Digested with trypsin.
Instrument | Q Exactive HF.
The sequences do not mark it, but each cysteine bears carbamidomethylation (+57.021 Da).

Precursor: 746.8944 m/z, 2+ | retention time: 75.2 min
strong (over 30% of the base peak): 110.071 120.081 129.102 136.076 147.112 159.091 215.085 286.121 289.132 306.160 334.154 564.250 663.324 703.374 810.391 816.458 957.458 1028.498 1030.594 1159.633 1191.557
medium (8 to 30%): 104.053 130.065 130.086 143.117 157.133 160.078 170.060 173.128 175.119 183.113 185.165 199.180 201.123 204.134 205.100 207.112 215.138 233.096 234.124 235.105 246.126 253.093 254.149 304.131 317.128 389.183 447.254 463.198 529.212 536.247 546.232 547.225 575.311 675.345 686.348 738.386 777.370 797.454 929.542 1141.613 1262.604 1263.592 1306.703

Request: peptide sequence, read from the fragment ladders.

Precursor m/z = 746.8944, charge = 2+, neutral mass = 1491.774 Da.

The y series is read from the C-terminus and starts from water plus a proton (19.018):
y1 147.112: +128.094 = K
y(n) 447.254: +300.142 = a gap consistent with H + Y, or N + W
y(n) 575.311: +128.057 = Q
y(n) 703.374: +128.063 = Q
y(n) 816.458: +113.084 = L/I
y(n) 929.542: +113.084 = L/I
y(n) 1030.594: +101.052 = T
y(n) 1159.633: +129.039 = E
y(n) 1306.703: +147.070 = F
MH+ - last y ion: 186.08 = W

With a proton (1.007) as the starting point, the b ladder from the N-terminus reads:
b2 334.154: +333.147 = a gap consistent with F + W
b3 463.198: +129.044 = E
b4 564.250: +101.052 = T

Sequence with mass gaps: WFETLLQQ{300.142}K. L stands for leucine or isoleucine, which have the same mass.

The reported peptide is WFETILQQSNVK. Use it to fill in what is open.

300.142 Da is SNV, whose residues add up to 300.143.
The peptide's calculated mass is 1491.772 Da.

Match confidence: 0.99
Fragment matches:
  120.081 F immonium
  129.102 y1-H2O
  130.086 y1-NH3
  147.112 y1
  159.091 W immonium
  306.160 a2
  334.154 b2
  447.254 y4
  463.198 b3
  536.247 a4
  546.232 b4-H2O
  564.250 b4
  575.311 y5
  686.348 y6-NH3
  703.374 y6
  738.386 p-NH3^2
  816.458 y7
  929.542 y8
  1030.594 y9
  1141.613 y10-H2O
  1159.633 y10
  1306.703 y11
Another precursor seems to contribute: MTAYAFFVQTCR (2+, m/z 747.84): y1 175.119, b2 233.096, b3 304.131, y5 663.324, y6 810.391, y7 957.458, y8 1028.498, y9 1191.557, y10 1262.604